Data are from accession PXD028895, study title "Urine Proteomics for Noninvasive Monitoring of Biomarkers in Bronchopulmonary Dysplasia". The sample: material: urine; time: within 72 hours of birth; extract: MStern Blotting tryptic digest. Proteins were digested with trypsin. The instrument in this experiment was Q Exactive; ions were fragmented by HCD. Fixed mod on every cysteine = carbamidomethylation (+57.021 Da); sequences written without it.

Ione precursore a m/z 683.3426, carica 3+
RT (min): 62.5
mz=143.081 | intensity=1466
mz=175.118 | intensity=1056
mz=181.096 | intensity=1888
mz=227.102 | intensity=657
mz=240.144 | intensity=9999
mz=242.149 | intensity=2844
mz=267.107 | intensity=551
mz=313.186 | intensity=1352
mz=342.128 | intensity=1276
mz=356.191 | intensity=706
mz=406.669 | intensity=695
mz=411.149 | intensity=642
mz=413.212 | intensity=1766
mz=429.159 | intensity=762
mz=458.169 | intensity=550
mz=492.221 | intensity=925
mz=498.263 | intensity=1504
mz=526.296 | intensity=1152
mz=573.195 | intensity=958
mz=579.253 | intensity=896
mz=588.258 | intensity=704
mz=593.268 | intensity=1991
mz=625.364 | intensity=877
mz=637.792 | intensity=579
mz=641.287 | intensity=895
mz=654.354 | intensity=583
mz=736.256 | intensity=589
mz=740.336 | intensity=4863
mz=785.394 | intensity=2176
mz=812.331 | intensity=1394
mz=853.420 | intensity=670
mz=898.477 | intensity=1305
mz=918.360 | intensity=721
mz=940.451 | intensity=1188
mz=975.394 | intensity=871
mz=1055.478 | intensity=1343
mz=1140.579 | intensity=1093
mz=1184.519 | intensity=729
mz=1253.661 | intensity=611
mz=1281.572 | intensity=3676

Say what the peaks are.
- y1, 175.118
- y3++, 181.096
- y4, 492.221
- y5, 593.268
- y6, 740.336
- y7, 853.420
- y8, 940.451
- y9, 1055.478
- y10, 1184.519
- y11, 1281.572
- y11++, 641.287
- b1, 143.081
- b2, 242.149
- b3, 313.186
- b5, 498.263
- b7, 654.354
- int. PE, 227.102
- int. PED, 342.128
- int. VAQG, 356.191
- int. PEDS, 429.159

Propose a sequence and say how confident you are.
[+43.0058]-VVAQGVGIPEDSIFTMADR
Probability correct: 90%
Alternatives: none close

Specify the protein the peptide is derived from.
Protein AMBP (AMBP, P02760), residues 167 to 185.

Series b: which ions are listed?
b1, b2, b3, b5 and b7.

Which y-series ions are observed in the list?
y1, y3, y4, y5, y6, y7, y8, y9, y10 and y11.

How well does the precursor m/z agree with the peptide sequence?
A theoretical m/z of 683.3421 puts the error at +0.7 ppm.